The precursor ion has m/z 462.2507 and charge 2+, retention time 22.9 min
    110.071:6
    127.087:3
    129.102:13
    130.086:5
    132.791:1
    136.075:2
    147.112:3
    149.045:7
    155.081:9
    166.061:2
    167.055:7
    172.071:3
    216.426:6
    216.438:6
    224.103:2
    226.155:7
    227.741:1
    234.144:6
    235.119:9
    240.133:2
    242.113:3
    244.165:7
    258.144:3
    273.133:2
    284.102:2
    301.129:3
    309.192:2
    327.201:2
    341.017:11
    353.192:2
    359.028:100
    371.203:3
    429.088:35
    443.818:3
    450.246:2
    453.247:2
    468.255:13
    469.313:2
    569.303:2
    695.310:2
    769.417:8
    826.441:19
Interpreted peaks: y1 +K at 147.11, y2 +S at 234.14, y3 +H at 371.20, y4 +P at 468.26, y5 +T at 569.30, y7 +SI at 769.42, y8 +G at 826.44, b2 +PG at 155.08, b3 +S at 242.11, y1-H2O at 129.10, y1-NH3 at 130.09, y3-H2O at 353.19, y4-H2O at 450.25, b3-H2O at 224.10, a2 at 127.09, precursor-H2O++ at 453.25, int GSI-H2O at 240.13, int GSI at 258.14, immonium H at 110.07
First choice: PGSITPHSK
Assignment confidence: 99%
Modifications: none; Molecular formula: C40H66N12O13; Calculated monoisotopic mass: 922.4872 Da; Intensity explained: 32%; Backbone bonds with an ion: 8 of 8; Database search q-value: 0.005; Neutral mass: 922.487 Da; Residues whose order the peaks leave open: none

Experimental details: Proteolysis: trypsin.